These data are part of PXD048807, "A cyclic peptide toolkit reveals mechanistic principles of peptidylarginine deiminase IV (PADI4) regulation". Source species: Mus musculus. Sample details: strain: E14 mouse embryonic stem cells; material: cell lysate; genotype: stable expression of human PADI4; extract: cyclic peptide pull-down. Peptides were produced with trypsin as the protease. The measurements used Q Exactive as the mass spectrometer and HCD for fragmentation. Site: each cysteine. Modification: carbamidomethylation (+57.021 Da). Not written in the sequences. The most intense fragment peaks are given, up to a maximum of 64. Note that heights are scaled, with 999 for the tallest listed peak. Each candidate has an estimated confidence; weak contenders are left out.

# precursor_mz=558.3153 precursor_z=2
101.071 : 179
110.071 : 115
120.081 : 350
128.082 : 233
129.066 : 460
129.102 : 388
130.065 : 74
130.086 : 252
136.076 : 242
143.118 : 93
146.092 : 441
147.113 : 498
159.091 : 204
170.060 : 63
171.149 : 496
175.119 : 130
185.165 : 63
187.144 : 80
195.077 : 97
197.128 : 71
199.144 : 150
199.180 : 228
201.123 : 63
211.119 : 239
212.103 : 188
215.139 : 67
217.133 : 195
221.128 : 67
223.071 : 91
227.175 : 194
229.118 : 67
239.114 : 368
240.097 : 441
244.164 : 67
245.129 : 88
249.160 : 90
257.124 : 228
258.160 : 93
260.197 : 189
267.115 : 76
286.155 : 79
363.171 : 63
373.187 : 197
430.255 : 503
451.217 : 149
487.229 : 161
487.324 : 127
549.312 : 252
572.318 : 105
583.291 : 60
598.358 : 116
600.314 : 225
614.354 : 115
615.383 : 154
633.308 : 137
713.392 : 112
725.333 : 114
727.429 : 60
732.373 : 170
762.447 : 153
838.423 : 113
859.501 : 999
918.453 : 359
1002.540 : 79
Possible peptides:
1. QQPFQNLLK (0.99)
Calculated mass: 1114.6135 Da; Bonds covered: 6 of 8; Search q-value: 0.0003; From protein: Regulator of nonsense transcripts 2 (Upf2, A2AT37); Protein positions: 348-356; Species: Mus musculus
Marked peaks:
a_1	101.071
immonium F	120.081
y_1-H2O	129.102
y_1-NH3	130.086
y_1	147.113
int. LL-CO	199.180
int. PF-CO	217.133
int. LL	227.175
b_2-H2O	239.114
b_2-NH3	240.097
y_4(2+)	244.164
int. PF	245.129
b_2	257.124
y_2	260.197
int. QPF	373.187
y_7(2+)	430.255
int. PFQN	487.229
y_4	487.324
precursor-H2O(2+)	549.312
y_5-NH3	598.358
int. PFQNL	600.314
y_5	615.383
int. PFQNLL	713.392
b_6-H2O	725.333
y_6	762.447
b_7-H2O	838.423
y_7	859.501